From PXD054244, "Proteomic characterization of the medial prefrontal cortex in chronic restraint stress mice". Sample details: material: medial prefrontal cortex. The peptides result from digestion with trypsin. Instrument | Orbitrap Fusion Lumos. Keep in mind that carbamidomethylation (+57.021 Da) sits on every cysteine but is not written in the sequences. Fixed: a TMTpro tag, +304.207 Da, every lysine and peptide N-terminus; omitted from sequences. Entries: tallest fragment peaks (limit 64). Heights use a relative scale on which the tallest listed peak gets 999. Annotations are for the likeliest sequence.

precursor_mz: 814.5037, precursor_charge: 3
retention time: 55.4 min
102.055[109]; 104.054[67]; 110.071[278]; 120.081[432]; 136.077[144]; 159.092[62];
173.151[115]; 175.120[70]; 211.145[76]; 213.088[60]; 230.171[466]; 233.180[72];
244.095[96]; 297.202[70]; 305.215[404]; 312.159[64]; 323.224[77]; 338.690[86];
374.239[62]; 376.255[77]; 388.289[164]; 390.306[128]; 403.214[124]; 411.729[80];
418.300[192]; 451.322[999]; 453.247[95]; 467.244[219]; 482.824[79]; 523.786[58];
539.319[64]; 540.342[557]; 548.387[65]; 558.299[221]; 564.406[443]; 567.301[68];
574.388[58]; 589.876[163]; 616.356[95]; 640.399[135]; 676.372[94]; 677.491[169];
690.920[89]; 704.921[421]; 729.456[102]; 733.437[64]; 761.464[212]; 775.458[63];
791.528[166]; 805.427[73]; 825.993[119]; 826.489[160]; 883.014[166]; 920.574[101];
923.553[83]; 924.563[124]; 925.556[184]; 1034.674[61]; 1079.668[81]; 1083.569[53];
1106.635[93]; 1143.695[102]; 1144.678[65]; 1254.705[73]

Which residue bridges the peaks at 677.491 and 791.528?
Taking the difference yields 114.037, in agreement with asparagine (N), residue mass 114.043.

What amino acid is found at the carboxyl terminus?
Lysine (K).

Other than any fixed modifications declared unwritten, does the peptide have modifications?
Nope.

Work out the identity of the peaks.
[(451.322, "y1"), (564.406, "y2"), (677.491, "y3"), (791.528, "y4"), (920.574, "y5"), (418.300, "b1"), (482.824, "b3++"), (1079.668, "b4"), (540.342, "b4++"), (589.876, "b5++"), (640.399, "b6++"), (704.921, "b7++"), (761.464, "b8++"), (825.993, "b9++"), (883.014, "b10++"), (390.306, "a1"), (244.095, "EN internal"), (102.055, "E immonium"), (305.215, "cleaved tag"), (826.489, "b9++ iso1")]

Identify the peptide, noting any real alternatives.
IKNDVTELENLIK - high

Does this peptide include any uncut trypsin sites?
No cut occurred after K2, so the count is 1.

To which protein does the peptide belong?
Swi5-dependent recombination DNA repair protein 1 homolog (Sfr1, Q8BP27), residues 254 to 266.